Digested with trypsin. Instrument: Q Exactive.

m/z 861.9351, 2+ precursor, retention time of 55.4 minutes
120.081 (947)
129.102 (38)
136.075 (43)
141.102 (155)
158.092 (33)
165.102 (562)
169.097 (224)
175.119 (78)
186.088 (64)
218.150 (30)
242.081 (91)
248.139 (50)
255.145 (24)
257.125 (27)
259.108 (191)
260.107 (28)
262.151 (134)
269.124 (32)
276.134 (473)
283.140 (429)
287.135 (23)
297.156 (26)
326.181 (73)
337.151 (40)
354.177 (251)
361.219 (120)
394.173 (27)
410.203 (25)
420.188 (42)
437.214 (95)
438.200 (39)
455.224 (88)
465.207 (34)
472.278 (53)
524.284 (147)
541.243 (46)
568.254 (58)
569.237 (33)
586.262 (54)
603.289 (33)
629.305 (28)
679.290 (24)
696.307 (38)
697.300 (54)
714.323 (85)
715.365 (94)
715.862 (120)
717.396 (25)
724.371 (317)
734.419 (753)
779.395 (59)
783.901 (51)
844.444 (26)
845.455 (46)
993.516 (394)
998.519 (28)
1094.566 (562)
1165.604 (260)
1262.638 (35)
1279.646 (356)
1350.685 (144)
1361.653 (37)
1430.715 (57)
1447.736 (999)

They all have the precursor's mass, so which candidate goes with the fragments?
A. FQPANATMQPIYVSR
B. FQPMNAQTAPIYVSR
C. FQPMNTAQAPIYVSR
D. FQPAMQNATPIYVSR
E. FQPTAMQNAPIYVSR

The answer is A. Count of matched b and y ions: 14 for A, 9 for B, 9 for C, 10 for D and 9 for E.

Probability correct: 99%
Peak labels:
m/z 120.081: imm F
m/z 136.075: imm Y
m/z 141.102: internal-PA-CO
m/z 158.092: y(1)-NH3
m/z 169.097: internal-PA
m/z 175.119: y(1)
m/z 186.088: internal-AN
m/z 248.139: a(2)
m/z 257.125: internal-ANA
m/z 259.108: b(2)-NH3
m/z 260.107: internal-MQ
m/z 262.151: y(2)
m/z 269.124: internal-NAT-H2O
m/z 276.134: b(2)
m/z 283.140: internal-PAN
m/z 287.135: internal-NAT
m/z 297.156: internal-QPA
m/z 354.177: internal-PANA
m/z 361.219: y(3)
m/z 455.224: internal-PANAT
m/z 524.284: y(4)
m/z 541.243: b(5)-NH3
m/z 586.262: internal-PANATM
m/z 629.305: b(6)
m/z 715.365: y(13)-H2O(2+)
m/z 715.862: y(13)-NH3(2+)
m/z 717.396: y(6)-NH3
m/z 724.371: y(13)(2+)
m/z 734.419: y(6)
m/z 779.395: y(14)-H2O(2+)
m/z 845.455: y(7)-NH3
m/z 993.516: y(8)
m/z 1094.566: y(9)
m/z 1165.604: y(10)
m/z 1279.646: y(11)
m/z 1350.685: y(12)
m/z 1430.715: y(13)-NH3
m/z 1447.736: y(13)